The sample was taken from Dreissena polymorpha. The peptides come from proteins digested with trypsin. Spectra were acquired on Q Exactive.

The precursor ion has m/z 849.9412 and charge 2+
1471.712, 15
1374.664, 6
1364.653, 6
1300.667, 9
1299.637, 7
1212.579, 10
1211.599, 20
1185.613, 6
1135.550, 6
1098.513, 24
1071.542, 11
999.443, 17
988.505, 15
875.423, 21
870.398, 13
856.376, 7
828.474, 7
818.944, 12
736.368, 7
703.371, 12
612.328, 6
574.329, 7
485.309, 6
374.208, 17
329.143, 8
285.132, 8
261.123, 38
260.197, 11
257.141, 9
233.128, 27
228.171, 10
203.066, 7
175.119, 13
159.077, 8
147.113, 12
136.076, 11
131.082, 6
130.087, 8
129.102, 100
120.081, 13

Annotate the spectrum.
y1 +K 147.113; y2 +L 260.197; y7 870.398; y8 +E 999.443; y9 +V 1098.513; y10 +I 1211.599; y11 +Y 1374.664; y12 +P 1471.712; y12^2 736.368; b2 +KV 228.171; y1-H2O 129.102; y1-NH3 130.087; int. PYI 374.208; F immonium 120.081; Y immonium 136.076

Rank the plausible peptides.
{"KVPYIVESC(cam)SEFLK": "99%"}

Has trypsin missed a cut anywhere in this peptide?
The enzyme failed to cut after K1, giving a count of 1.

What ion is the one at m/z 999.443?
Assignment for m/z 999.443: y8, i.e. the last 8 residues (ESCSEFLK), charge 1+.

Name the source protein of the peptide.
Rho GTPase activating protein (DPMN_032732, A0A9D4RJ70), residues 210 to 223.